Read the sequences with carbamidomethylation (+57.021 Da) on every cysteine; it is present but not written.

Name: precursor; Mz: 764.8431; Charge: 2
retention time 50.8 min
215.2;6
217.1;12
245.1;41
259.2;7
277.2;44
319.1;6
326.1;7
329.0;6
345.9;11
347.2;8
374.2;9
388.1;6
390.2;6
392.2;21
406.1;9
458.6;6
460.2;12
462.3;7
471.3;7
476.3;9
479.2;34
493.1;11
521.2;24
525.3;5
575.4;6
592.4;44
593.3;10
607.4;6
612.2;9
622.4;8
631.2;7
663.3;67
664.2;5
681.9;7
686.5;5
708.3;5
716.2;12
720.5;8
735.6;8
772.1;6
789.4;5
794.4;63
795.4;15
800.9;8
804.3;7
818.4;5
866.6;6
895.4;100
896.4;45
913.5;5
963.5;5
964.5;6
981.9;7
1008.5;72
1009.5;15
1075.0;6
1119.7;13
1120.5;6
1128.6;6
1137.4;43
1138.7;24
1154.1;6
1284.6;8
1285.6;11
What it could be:
  DEFELTMALSGCR (99%)
PTMs: only the fixed ones; Theoretical neutral mass: 1527.6698 Da; Intensity explained: 65%; Cleavages seen: 7 of 12; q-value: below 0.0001; Order not shown by the fragments: D1-E2, F3-E4, S10-R13
Peak assignments: 479.2 = y4; 592.4 = y5; 663.3 = y6; 794.4 = y7; 895.4 = y8; 1008.5 = y9; 1284.6 = y11; 245.1 = b2; 521.2 = b4; 462.3 = y4-NH3; 217.1 = a2; 493.1 = a4; 374.2 = b3-H2O or y3-H2O; 392.2 = y3 or b3; 1119.7 = b10-H2O or y10-H2O; 1137.4 = y10 or b10; 593.3 = y5+i; 664.2 = y6+i; 795.4 = y7+i; 896.4 = y8+i; 1009.5 = y9+i

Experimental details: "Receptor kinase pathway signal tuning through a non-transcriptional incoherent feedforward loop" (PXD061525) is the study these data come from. The material is from Arabidopsis thaliana. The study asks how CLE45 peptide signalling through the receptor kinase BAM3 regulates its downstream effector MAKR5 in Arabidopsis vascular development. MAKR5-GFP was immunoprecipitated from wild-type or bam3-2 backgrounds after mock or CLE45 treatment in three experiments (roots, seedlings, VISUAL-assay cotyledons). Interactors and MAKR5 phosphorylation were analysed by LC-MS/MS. The sample was digested using trypsin. The instrument in this experiment was Orbitrap Fusion. Fragments were measured at unit resolution, so match them within 0.5 m/z.